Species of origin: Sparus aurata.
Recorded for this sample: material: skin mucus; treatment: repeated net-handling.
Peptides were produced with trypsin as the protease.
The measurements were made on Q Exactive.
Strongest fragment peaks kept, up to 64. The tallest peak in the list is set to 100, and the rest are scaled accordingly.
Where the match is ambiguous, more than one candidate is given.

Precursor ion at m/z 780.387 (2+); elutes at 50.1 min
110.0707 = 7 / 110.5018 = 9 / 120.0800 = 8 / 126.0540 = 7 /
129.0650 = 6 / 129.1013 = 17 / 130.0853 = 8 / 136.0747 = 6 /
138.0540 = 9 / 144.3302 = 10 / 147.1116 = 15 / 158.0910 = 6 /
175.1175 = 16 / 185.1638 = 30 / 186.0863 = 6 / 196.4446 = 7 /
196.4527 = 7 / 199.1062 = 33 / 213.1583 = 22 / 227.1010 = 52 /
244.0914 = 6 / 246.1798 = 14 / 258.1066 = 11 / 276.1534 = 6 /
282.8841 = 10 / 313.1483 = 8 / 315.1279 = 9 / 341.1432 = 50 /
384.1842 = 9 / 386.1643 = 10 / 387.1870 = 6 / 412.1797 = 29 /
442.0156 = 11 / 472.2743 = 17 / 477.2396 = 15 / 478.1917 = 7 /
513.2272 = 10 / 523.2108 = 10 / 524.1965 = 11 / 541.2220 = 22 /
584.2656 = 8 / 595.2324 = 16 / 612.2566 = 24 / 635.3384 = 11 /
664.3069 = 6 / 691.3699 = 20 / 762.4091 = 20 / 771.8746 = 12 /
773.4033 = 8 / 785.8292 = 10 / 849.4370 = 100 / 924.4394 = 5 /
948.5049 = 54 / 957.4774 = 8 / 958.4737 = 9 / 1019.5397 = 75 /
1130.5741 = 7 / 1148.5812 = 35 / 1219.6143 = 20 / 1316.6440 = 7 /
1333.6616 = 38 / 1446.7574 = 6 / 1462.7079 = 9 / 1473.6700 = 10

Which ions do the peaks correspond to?
175.1175 -> y1 +R; 477.2396 -> y4 +STN; 691.3699 -> y6 +TL; 762.4091 -> y7 +A; 849.4370 -> y8 +S; 948.5049 -> y9 +V; 1019.5397 -> y10 +A; 1148.5812 -> y11 +E; 1219.6143 -> y12 +A; 1333.6616 -> y13 +N; 1462.7079 -> y14 +E; 227.1010 -> b2 +PE; 341.1432 -> b3 +N; 412.1797 -> b4 +A; 541.2220 -> b5 +E; 612.2566 -> b6 +A; 158.0910 -> y1-NH3; 1130.5741 -> y11-H2O; 1316.6440 -> y13-NH3; 523.2108 -> b5-H2O; 524.1965 -> b5-NH3; 595.2324 -> b6-NH3; 199.1062 -> a2; 313.1483 -> a3; 384.1842 -> a4; 513.2272 -> a5; 584.2656 -> a6; 771.8746 -> precursor-NH3^2+; 186.0863 -> int. NA; 244.0914 -> int. EN; 315.1279 -> int. ENA; 386.1643 -> int. NAEA; 387.1870 -> int. EAVS

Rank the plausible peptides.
{"PENAEAVSATLSTNR": "99%"}

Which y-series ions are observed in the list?
y1, y4, y6, y7, y8, y9, y10, y11, y12, y13 and y14.